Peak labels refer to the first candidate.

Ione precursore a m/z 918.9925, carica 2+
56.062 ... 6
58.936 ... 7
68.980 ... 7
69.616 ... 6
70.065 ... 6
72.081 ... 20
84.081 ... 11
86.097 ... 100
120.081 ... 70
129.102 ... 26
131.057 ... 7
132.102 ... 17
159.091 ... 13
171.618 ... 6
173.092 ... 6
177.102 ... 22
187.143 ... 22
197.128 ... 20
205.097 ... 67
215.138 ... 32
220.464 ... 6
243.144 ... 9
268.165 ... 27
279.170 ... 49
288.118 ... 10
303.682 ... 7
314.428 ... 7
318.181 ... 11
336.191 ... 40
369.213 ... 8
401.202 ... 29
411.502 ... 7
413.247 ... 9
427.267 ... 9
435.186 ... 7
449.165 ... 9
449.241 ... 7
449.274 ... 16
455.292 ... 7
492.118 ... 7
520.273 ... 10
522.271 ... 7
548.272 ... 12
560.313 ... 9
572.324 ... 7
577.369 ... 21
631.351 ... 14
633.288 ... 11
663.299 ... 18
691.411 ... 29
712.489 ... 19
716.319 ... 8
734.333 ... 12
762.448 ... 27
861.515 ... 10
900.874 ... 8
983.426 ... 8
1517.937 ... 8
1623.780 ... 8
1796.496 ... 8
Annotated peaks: 132.102 y1 +I | 279.170 y2 +F | 336.191 y3 +G | 449.274 y4 +I | 577.369 y5 +K | 691.411 y6 +N | 762.448 y7 +A | 861.515 y8 +V | 215.138 b2 +LT | 401.202 b4 +AD | 548.272 b5 +F | 663.299 b6 +D | 734.333 b7 +A | 318.181 y3-H2O | 197.128 b2-H2O | 268.165 b3-H2O | 716.319 b7-H2O | 187.143 a2 | 520.273 a5 | 173.092 int TA | 177.102 int GF-CO | 205.097 int GF | 243.144 int NK | 288.118 int TAD | 413.247 int VANK | 427.267 int ANKI | 435.186 int TADF | 449.165 int ADFD | 72.081 immonium V | 84.081 immonium K-NH3 | 86.097 immonium L/I | 120.081 immonium F
Possible peptides: {"LTADFDALEVANKIGFI": 0.99}
Theoretical neutral mass: 1835.9669 Da
Mass error: +1.9 ppm
Precursor neutral mass: 1835.970 Da
Order not shown by the fragments: L1-T2, A3-D4, L8-E9

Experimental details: The sample was prepared from Cryptococcus neoformans VNI. The sample: strain: clinical isolate 2807 (VNI); material: cytoplasmic protein extract of yeast cells; medium: minimal medium. Proteolysis: trypsin. Data acquired on Q Exactive HF.